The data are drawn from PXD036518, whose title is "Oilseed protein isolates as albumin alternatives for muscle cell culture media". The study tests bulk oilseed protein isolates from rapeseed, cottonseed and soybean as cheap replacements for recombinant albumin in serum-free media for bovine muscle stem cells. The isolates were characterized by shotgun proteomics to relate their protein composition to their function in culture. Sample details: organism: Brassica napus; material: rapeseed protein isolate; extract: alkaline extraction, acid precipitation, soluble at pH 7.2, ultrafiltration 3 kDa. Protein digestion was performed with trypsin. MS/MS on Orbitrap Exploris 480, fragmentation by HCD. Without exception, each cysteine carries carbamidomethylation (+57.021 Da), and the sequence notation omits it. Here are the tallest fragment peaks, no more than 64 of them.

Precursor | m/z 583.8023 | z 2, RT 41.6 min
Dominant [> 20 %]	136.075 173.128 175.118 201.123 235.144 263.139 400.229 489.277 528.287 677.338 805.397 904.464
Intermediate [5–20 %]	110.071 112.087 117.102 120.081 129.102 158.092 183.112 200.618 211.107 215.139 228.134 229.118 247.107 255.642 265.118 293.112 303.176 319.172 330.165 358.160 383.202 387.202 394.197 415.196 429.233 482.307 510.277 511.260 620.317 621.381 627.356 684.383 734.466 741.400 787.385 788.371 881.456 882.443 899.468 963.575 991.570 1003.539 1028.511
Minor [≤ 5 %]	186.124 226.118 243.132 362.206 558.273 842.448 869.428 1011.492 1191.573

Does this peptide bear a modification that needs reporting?
No, there is none to report.

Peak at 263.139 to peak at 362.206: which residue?
That is a gap of 99.067, so it matches valine (V) (residue mass 99.068).

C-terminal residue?
R (arginine).

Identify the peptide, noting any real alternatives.
#1 YVVQGMGISGR	99%

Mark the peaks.
R-NH3 immonium = 112.087, Y immonium = 136.075, y(1)-NH3 = 158.092, int. IS-CO = 173.128, y(1) = 175.118, int. IS-H2O = 183.112, int. IS = 201.123, int. VQ = 228.134, a(2) = 235.144, b(2) = 263.139, y(3) = 319.172, y(7)-H2O^2 = 330.165, b(3) = 362.206, y(8)-H2O^2 = 394.197, y(5) = 489.277, y(6) = 620.317, y(7) = 677.338, y(8)-H2O = 787.385, y(8)-NH3 = 788.371, y(8) = 805.397, y(9) = 904.464, y(10) = 1003.539

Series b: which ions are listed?
b2 and b3.

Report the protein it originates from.
Cruciferin CRU1 (CRU1, P33525, Brassica napus), residues 98 to 108; number of other genes with the same peptide: 7.

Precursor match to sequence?
Error in ppm: -1.1 (calculated m/z 583.8030).